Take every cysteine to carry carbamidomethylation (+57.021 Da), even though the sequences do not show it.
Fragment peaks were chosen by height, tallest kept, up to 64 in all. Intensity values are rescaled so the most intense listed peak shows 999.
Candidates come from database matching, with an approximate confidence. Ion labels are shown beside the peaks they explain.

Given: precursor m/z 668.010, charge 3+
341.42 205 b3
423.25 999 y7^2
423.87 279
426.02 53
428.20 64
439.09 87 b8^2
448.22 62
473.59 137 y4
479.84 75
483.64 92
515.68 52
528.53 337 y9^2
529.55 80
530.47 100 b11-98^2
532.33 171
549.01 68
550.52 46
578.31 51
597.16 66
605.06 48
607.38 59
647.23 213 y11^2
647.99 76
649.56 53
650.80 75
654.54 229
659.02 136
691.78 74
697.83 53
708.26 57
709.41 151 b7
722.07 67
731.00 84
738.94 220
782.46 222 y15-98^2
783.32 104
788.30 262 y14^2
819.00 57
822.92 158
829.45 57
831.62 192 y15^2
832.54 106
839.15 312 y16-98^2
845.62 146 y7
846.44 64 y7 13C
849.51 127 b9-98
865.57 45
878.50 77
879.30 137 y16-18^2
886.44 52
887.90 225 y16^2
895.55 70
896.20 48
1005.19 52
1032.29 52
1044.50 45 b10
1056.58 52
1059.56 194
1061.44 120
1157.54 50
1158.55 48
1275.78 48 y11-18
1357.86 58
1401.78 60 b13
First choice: NLLSPALS(+79.97)APLPM(+15.99)QAQVR - 98%
Chemical formula: C84H145N24O28PS; Monoisotopic mass: 2001.0118 Da; Explained intensity: 52%; Neutral mass: 2001.008 Da; Order not fixed by the main ion series: N1-L2, P5-L7, P12-M13, A15-R18

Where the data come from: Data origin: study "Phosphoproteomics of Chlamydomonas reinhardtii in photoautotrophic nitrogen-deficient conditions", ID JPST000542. Recorded for this sample: organism: Chlamydomonas reinhardtii; material: cells; genotype: tar1-1 mutant; medium: photoautotrophic, nitrogen-deficient, air with 5% CO2. Enzyme: trypsin. Instrument used: LTQ Orbitrap. Fragment tolerance: 0.5 m/z.